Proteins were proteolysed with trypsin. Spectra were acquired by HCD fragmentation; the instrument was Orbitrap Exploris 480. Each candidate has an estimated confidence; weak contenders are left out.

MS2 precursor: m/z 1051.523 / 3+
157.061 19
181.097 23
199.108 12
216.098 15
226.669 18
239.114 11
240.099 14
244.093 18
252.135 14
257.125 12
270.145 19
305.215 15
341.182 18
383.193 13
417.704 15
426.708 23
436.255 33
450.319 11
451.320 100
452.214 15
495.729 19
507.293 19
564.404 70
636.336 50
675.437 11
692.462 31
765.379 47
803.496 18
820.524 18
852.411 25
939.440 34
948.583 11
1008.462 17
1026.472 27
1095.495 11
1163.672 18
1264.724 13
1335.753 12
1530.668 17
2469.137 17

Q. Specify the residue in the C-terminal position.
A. Lysine, i.e. K.

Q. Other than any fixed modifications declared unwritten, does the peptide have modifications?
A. Yes. To be listed: a TMTpro tag on the N-terminus and a TMTpro tag on K25.

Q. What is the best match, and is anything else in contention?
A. (+304.21)-MAEESSSSSSSSSPTAATSQQQQLK(+304.21)
ID confidence: 99%

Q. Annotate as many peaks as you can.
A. 451.320 [y1 +K(+304.21)] | 564.404 [y2 +L] | 692.462 [y3 +Q] | 820.524 [y4 +Q] | 948.583 [y5 +Q] | 1163.672 [y7 +SQ] | 1264.724 [y8 +T] | 1335.753 [y9 +A] | 436.255 [b1 +(+304.21)-M] | 507.293 [b2 +A] | 636.336 [b3 +E] | 765.379 [b4 +E] | 852.411 [b5 +S] | 939.440 [b6 +S] | 1026.472 [b7 +S] | 675.437 [y3-NH3] | 803.496 [y4-NH3] | 1008.462 [b7-H2O] | 1095.495 [b8-H2O] | 1530.668 [b13-H2O] | 181.097 [internal PT-H2O] | 199.108 [internal PT] | 216.098 [internal SQ] | 252.135 [internal PTA-H2O] | 257.125 [internal QQ] | 270.145 [internal PTA] | 341.182 [internal PTAA] | 305.215 [cleaved tag]

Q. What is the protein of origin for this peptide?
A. Cullin-4B (CUL4B, Q13620), residues 134 to 158.

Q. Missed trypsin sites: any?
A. No.

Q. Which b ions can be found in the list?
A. b1, b2, b3, b4, b5, b6 and b7.